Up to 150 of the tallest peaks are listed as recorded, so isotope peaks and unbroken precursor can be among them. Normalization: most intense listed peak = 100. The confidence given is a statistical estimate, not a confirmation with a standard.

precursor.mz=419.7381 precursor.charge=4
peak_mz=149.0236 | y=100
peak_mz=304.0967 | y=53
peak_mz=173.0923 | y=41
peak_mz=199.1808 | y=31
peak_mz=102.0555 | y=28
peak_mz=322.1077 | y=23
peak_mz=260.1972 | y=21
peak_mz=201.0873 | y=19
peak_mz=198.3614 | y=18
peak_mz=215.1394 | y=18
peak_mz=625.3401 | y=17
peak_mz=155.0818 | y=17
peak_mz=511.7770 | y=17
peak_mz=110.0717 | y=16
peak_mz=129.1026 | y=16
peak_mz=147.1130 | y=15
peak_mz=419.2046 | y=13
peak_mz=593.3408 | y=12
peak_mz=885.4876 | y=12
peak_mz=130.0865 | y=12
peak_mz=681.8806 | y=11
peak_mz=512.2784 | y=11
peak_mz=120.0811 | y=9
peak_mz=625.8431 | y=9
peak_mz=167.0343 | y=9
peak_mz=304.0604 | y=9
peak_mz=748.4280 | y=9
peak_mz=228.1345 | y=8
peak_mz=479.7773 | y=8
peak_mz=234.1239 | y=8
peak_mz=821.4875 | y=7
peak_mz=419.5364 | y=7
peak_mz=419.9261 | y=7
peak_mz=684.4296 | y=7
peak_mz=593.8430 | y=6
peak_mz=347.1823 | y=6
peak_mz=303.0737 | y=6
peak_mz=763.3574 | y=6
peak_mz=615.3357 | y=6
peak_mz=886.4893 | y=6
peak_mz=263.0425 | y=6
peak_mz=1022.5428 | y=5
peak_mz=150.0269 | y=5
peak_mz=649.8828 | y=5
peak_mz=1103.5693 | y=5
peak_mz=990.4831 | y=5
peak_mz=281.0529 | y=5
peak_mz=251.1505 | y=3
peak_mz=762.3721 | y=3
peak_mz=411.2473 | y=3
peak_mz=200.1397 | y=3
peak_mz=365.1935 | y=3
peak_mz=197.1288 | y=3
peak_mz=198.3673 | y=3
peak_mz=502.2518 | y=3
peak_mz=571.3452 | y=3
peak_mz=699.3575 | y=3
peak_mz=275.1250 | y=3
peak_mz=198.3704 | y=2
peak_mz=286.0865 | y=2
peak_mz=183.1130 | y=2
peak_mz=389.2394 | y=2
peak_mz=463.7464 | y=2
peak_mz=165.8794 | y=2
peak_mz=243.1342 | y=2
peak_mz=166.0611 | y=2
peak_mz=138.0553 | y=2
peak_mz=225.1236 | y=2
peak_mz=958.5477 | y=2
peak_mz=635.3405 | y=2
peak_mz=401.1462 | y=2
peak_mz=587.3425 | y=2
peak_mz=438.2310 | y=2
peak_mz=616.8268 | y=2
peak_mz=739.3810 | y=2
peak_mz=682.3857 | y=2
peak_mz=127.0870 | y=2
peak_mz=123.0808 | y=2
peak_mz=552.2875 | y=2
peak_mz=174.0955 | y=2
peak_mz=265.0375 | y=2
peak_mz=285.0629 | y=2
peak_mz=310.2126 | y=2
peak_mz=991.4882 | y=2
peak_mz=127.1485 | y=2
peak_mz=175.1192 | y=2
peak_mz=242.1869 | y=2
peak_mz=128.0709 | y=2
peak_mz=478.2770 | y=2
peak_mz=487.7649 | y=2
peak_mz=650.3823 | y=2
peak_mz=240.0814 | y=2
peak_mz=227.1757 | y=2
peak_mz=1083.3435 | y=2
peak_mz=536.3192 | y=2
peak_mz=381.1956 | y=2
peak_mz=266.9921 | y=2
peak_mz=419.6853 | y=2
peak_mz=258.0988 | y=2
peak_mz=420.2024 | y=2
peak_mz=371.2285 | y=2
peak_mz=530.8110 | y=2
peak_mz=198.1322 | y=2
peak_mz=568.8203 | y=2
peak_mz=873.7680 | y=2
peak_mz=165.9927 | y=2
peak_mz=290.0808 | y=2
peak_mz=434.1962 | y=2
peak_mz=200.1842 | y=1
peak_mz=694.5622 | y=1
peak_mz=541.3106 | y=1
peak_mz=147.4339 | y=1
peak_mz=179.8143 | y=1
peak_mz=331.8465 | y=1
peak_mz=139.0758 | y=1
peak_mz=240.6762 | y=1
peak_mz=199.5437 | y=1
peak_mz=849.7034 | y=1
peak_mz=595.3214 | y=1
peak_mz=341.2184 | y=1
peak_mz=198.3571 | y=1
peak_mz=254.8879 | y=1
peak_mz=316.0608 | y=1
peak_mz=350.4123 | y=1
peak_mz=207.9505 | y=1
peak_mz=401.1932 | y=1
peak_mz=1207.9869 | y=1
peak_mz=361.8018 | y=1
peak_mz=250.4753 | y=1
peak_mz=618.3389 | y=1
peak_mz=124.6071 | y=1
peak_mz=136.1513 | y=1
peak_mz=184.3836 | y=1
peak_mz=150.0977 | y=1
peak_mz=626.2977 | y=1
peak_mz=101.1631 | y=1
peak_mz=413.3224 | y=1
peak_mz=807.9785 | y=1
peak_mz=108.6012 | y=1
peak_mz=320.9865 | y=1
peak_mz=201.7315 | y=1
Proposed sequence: AELINIHHLM[Oxidation]VELK 99%
PTMs: oxidation on M10
Formula: C75H126N20O21S
Monoisotopic mass: 1674.9127 Da
Explained intensity: 39%
From protein: Vacuolar protein sorting-associated protein 52 homolog (VPS52, Q8N1B4)
Position in protein: 704-717
Peak assignments: 173.0923 -> a2; 102.0555 -> immonium E; 260.1972 -> y2; 201.0873 -> b2; 625.3401 -> y10^2; 511.7770 -> y8^2; 110.0717 -> immonium H; 129.1026 -> y1-H2O; 147.1130 -> y1; 593.3408 -> y10-CH4SO^2; 885.4876 -> y7; 130.0865 -> y1-NH3; 681.8806 -> y11^2; 512.2784 -> y8^2+i; 625.8431 -> y10^2+i; 748.4280 -> y6; 479.7773 -> y8-CH4SO^2; 821.4875 -> y7-CH4SO; 684.4296 -> y6-CH4SO; 593.8430 -> y10-CH4SO^2+i; 886.4893 -> y7+i; 1022.5428 -> y8; 649.8828 -> y11-CH4SO^2; 365.1935 -> int. NIH; 502.2518 -> int. NIHH; 571.3452 -> y5-CH4SO; 389.2394 -> y3; 958.5477 -> y8-CH4SO; 635.3405 -> y5; 616.8268 -> y10-NH3^2; 682.3857 -> y11^2+i; 174.0955 -> a2+i; 242.1869 -> y2-H2O; 478.2770 -> int. INIH; 650.3823 -> y11-CH4SO^2+i; 371.2285 -> y3-H2O; 341.2184 -> int. LIN

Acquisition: The sample comes from Homo sapiens. Experimental condition: strain: HEK293; material: cells; fraction: 05. Cleaved with trypsin. The technique used to fragment the peptides was HCD.